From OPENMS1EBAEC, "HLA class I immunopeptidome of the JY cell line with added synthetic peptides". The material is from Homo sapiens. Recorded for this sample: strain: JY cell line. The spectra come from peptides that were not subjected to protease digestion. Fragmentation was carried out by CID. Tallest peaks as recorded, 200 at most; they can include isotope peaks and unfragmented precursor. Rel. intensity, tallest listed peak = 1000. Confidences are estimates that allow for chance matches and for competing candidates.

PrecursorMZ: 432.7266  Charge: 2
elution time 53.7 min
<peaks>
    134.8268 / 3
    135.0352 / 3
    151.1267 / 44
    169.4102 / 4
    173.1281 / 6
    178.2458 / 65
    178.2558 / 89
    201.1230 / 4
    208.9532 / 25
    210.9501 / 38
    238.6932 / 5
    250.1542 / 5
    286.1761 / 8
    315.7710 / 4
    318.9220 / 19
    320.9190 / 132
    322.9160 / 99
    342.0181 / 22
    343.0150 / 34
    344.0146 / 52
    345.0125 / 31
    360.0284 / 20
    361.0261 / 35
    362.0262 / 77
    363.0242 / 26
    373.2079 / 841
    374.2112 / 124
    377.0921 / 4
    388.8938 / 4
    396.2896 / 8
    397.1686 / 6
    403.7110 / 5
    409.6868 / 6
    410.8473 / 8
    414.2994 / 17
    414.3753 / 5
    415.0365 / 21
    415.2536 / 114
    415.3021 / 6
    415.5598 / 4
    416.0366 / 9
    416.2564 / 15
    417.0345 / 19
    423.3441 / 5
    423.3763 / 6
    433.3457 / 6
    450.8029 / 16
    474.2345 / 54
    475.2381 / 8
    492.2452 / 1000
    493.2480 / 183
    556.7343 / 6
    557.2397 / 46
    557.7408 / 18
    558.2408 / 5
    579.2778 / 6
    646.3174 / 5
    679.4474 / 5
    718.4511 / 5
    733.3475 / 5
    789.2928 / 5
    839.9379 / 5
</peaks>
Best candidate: no confident match